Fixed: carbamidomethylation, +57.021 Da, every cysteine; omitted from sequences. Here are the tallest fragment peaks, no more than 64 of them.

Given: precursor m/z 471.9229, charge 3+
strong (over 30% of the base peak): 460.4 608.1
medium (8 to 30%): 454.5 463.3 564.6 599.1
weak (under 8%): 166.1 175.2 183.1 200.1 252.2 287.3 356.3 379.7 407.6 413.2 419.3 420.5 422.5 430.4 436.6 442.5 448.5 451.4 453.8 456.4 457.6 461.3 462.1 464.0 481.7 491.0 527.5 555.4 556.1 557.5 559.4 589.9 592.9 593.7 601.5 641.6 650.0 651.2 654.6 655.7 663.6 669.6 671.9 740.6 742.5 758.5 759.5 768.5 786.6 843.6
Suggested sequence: AQSFHTGQTPVIK
Posterior probability: 0.50
Alternative assignments: AQSFHTGQTPVLK (0.50)
Leucine and isoleucine cannot be told apart here.
Observed mass: 1412.747 Da
Identified fragments for the first candidate: 183.1 b2-NH3, 200.1 b2, 456.4 y4, 491.0 y9++, 564.6 y10++, 599.1 y11-H2O++ or y11-NH3++, 608.1 y11++, 671.9 y12++

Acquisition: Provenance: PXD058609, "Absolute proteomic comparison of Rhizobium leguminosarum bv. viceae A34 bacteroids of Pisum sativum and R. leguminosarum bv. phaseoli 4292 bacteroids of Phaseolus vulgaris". Bacteroid proteomes of near isogenic Rhizobium leguminosarum strains were compared between pea nodules (bv. viciae A34) and common bean nodules (bv. phaseoli 4292). Absolute protein abundance was measured with a Hi3 spike-in standard, using three biological replicates each run three times. Bacteroids purified from nodules, proteins acetone-precipitated, reduced, alkylated, digested with trypsin/Lys-C, spiked with Hi3 Phos B standard; nanoACQUITY UPLC 100 min gradient, LTQ-Orbitrap. Sample details: material: root nodule bacteroids. Proteins were proteolysed with trypsin. Mass spectrometer: LTQ Orbitrap. Fragmentation method: CID. Fragment tolerance: 0.5 m/z.